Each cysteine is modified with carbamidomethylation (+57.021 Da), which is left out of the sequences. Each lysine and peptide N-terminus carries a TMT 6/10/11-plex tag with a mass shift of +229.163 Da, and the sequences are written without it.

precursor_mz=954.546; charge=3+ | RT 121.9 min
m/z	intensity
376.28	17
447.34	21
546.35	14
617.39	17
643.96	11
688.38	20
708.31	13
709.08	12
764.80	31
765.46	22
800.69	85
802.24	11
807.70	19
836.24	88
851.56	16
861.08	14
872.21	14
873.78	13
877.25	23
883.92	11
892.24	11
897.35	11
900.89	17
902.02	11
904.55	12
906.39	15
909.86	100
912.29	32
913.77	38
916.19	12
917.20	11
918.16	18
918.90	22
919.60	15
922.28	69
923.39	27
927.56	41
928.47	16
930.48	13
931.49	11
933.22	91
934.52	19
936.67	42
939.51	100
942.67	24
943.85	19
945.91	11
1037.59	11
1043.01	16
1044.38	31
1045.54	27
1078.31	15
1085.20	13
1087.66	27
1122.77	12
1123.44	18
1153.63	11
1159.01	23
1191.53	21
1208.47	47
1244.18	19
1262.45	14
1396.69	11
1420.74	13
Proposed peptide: KGAILSEEELAAM(+15.99)SPTAAAVAK
Certainty: near certain
Mods: oxidation on M13; Cleavages seen: 11 of 21; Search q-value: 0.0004; From protein: Nucleoprotein TPR (TPR, P12270); Location: 366-387
Fragment annotation: y1+ = 376.28, y2+ = 447.34, y3+ = 546.35, y4+ = 617.39, b8++ = 643.96, y5+ = 688.38, b9++ = 708.31, b10++ = 764.80, b11++ = 800.69, b12++ = 836.24, b13++ = 909.86, b16-H2O++ = 1043.01, y9+ = 1044.38, b17++ = 1087.66, b18++ = 1123.44, b19++ = 1159.01, y10+ = 1191.53, b20++ = 1208.47, y11+ = 1262.45

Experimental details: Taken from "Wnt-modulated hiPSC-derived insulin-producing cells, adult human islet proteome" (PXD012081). The sample comes from Homo sapiens. Sample conditions: run type: fraction series; material: hiPSC-derived pancreatic endocrine cells and adult pancreatic islets (mixed in TMT pool); extract: basic pH reversed-phase peptide fraction. Peptides were produced with trypsin as the protease. Spectra were acquired by CID fragmentation; the instrument was Orbitrap Fusion. Fragment m/z values are accurate only to about 0.5.